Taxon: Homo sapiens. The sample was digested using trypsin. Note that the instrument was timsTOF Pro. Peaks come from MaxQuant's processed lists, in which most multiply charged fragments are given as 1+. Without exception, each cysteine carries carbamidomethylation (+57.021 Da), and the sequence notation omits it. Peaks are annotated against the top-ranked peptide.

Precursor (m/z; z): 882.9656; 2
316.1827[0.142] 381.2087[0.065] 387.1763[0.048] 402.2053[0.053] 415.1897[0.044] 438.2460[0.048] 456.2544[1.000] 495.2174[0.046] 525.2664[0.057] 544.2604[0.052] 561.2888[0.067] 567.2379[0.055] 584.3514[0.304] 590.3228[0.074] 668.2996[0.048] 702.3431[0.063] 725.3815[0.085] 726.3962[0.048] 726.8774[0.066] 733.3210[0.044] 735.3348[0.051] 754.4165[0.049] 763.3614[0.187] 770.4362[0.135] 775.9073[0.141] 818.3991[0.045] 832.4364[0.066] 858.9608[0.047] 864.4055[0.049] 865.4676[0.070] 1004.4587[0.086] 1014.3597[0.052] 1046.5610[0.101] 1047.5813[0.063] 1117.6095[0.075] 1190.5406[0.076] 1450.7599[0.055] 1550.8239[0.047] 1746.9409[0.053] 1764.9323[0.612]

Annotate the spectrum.
y4 = 456.2544, y5 +K = 584.3514, y6 +W = 770.4362, y8 +YL = 1046.5610, y9 +A = 1117.6095, y13^2 = 725.3815, y14 +T = 1550.8239, y14^2 = 775.9073, y15^2 +L = 832.4364, b3 +TLT = 316.1827, b6 +TGS = 561.2888, y4-H2O = 438.2460, b9-H2O = 864.4055, precursor = 1764.9323

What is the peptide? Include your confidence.
TLTTGSSAYLWKPPSR - very high, 99%

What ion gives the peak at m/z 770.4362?
The signal at m/z 770.4362 corresponds to y6, namely the last 6 residues (WKPPSR), charge 1+.

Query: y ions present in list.
y4, y5, y6, y8, y9, y13, y14 and y15.

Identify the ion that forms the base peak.
m/z 456.2544 is labelled y4, which refers to the last 4 residues (PPSR), charge 1+.

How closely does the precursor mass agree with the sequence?
Error in ppm: -2.3 (calculated m/z 882.9676).